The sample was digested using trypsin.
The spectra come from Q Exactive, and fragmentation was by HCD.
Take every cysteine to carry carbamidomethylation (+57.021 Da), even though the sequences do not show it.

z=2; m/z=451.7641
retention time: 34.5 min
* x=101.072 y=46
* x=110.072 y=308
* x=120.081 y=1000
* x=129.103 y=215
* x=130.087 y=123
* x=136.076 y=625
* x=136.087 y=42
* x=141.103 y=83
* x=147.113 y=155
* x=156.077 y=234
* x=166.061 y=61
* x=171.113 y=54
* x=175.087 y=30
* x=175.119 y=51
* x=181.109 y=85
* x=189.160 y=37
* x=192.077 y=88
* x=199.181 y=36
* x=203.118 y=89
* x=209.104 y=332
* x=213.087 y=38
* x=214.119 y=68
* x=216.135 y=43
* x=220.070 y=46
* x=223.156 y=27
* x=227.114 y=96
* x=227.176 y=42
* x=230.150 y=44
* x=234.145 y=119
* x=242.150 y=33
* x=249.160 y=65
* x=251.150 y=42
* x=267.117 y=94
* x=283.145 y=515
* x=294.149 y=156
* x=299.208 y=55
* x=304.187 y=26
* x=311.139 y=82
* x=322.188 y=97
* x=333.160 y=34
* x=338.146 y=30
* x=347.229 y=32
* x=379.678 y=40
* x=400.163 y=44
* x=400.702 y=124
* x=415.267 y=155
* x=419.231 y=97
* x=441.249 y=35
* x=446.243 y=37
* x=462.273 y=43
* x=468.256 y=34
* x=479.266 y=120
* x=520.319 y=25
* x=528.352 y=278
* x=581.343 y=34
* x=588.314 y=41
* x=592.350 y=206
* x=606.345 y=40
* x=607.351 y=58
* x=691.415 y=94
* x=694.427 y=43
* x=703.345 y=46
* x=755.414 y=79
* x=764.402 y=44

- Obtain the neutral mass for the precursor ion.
  901.514 Da, i.e. (m/z − 1.00728) × 2.

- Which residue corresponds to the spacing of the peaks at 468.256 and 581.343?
  For a gap of 113.087, the match is leucine or isoleucine (L/I), with residue mass 113.084.

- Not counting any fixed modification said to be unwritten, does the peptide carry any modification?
  No, nothing to report.

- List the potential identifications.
  AHLLLQAH (confident, 98%)

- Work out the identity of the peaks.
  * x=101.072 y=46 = imm(Q)
* x=110.072 y=308 = imm(H)
* x=120.081 y=1000 = ?
* x=129.103 y=215 = ?
* x=130.087 y=123 = ?
* x=136.076 y=625 = ?
* x=136.087 y=42 = ?
* x=141.103 y=83 = ?
* x=147.113 y=155 = ?
* x=156.077 y=234 = y1
* x=166.061 y=61 = ?
* x=171.113 y=54 = ?
* x=175.087 y=30 = ?
* x=175.119 y=51 = ?
* x=181.109 y=85 = a2
* x=189.160 y=37 = ?
* x=192.077 y=88 = ?
* x=199.181 y=36 = ?
* x=203.118 y=89 = ?
* x=209.104 y=332 = b2
* x=213.087 y=38 = ?
* x=214.119 y=68 = ?
* x=216.135 y=43 = ?
* x=220.070 y=46 = ?
* x=223.156 y=27 = ?
* x=227.114 y=96 = y2
* x=227.176 y=42 = ?
* x=230.150 y=44 = ?
* x=234.145 y=119 = ?
* x=242.150 y=33 = ?
* x=249.160 y=65 = ?
* x=251.150 y=42 = ?
* x=267.117 y=94 = ?
* x=283.145 y=515 = ?
* x=294.149 y=156 = ?
* x=299.208 y=55 = ?
* x=304.187 y=26 = ?
* x=311.139 y=82 = ?
* x=322.188 y=97 = b3
* x=333.160 y=34 = ?
* x=338.146 y=30 = y3-NH3
* x=347.229 y=32 = ?
* x=379.678 y=40 = ?
* x=400.163 y=44 = ?
* x=400.702 y=124 = ?
* x=415.267 y=155 = ?
* x=419.231 y=97 = ?
* x=441.249 y=35 = ?
* x=446.243 y=37 = ?
* x=462.273 y=43 = ?
* x=468.256 y=34 = y4
* x=479.266 y=120 = ?
* x=520.319 y=25 = ?
* x=528.352 y=278 = ?
* x=581.343 y=34 = y5
* x=588.314 y=41 = ?
* x=592.350 y=206 = ?
* x=606.345 y=40 = ?
* x=607.351 y=58 = ?
* x=691.415 y=94 = ?
* x=694.427 y=43 = y6
* x=703.345 y=46 = ?
* x=755.414 y=79 = ?
* x=764.402 y=44 = ?

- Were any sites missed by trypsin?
  None.

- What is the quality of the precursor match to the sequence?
  The calculated m/z is 451.7640, so the error is +0.3 ppm.

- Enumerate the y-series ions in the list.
  y1, y2, y4, y5 and y6.

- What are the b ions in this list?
  b2 and b3.